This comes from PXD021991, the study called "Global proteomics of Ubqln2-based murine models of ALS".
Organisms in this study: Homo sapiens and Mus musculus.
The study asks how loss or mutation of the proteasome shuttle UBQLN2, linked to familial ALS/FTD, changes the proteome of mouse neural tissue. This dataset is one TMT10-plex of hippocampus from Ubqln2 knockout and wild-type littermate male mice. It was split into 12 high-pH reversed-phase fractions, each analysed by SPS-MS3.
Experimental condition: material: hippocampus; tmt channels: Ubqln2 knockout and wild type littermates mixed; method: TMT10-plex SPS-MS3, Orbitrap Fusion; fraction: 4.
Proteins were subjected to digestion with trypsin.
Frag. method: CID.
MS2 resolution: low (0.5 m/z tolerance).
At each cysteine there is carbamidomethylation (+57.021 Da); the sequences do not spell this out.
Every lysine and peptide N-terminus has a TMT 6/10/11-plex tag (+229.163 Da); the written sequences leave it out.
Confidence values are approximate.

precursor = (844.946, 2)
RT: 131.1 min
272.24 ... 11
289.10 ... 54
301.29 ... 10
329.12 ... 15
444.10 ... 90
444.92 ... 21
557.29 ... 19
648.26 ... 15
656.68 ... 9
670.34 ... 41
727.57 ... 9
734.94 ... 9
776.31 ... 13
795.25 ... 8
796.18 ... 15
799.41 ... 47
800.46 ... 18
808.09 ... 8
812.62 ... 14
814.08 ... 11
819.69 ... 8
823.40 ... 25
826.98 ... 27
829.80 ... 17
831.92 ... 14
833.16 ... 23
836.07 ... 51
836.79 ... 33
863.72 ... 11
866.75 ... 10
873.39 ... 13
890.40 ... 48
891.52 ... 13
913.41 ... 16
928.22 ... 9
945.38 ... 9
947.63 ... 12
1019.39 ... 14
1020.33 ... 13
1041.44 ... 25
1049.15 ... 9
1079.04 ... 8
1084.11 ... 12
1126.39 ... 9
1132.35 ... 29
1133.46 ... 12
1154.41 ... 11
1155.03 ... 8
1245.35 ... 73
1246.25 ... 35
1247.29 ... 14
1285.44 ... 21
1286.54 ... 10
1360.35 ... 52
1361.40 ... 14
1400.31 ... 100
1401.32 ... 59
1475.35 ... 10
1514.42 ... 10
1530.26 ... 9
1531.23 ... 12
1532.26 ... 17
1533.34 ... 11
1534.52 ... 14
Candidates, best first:
1) VDILENQLMDNR (99%)
Backbone bonds with an ion: 10 of 11 | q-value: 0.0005 | Neutral mass: 1687.877 Da
Fragment assignments:
- 289.10: y2 +NR
- 648.26: y5 +LMD
- 776.31: y6 +Q
- 890.40: y7 +N
- 1019.39: y8 +E
- 1132.35: y9 +L
- 1245.35: y10 +I
- 1360.35: y11 +D
- 329.12: b1 +V
- 444.10: b2 +D
- 557.29: b3 +I
- 670.34: b4 +L
- 799.41: b5 +E
- 913.41: b6 +N
- 1041.44: b7 +Q
- 1154.41: b8 +L
- 1285.44: b9 +M
- 1400.31: b10 +D
- 301.29: a1
- 836.07: precursor-H2O^2+
- 836.79: precursor-NH3^2+
- 444.92: b2 13C
- 800.46: b5 13C
- 891.52: y7 13C
- 1133.46: y9 13C
- 1246.25: y10 13C
- 1286.54: b9 13C
- 1361.40: y11 13C
- 1401.32: b10 13C